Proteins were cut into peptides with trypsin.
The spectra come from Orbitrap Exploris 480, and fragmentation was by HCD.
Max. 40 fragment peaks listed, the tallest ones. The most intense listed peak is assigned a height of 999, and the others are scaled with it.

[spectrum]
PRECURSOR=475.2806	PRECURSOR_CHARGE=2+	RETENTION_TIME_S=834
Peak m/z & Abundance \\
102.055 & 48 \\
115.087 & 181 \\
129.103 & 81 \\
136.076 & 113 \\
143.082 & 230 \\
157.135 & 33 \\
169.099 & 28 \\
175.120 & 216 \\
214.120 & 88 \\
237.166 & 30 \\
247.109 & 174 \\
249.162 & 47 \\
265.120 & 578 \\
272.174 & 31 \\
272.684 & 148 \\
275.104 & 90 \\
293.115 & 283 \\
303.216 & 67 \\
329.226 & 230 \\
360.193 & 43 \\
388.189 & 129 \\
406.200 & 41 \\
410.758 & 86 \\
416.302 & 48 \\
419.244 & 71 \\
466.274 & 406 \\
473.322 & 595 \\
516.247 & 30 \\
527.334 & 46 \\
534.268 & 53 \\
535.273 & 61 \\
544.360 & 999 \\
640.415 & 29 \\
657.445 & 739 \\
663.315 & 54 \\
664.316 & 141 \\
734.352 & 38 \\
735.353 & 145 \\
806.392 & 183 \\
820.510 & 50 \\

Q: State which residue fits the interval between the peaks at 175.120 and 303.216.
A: Here the gap is 128.096, a match for lysine (K) with its residue mass of 128.095.

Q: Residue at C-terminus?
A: R = arginine.

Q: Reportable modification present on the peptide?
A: No, none.

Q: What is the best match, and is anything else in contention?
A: EYLAGLKR [0.99]

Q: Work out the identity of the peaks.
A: [(102.055, "a1"), (136.076, "imm Y"), (175.120, "y1"), (237.166, "y4++"), (265.120, "a2"), (272.684, "y5++"), (275.104, "b2-H2O"), (293.115, "b2"), (303.216, "y2"), (329.226, "y6++"), (388.189, "b3-H2O"), (406.200, "b3"), (410.758, "y7++"), (416.302, "y3"), (466.274, "parent-H2O++"), (473.322, "y4"), (516.247, "b5-H2O"), (527.334, "y5-NH3"), (544.360, "y5"), (640.415, "y6-NH3"), (657.445, "y6"), (820.510, "y7")]
Probably co-isolated: AAAAEDFPR/2 at m/z 474.24, with b2 143.082, b3 214.120, y2 272.174, y3 419.244, y4 534.268, y5 663.315, y6 734.352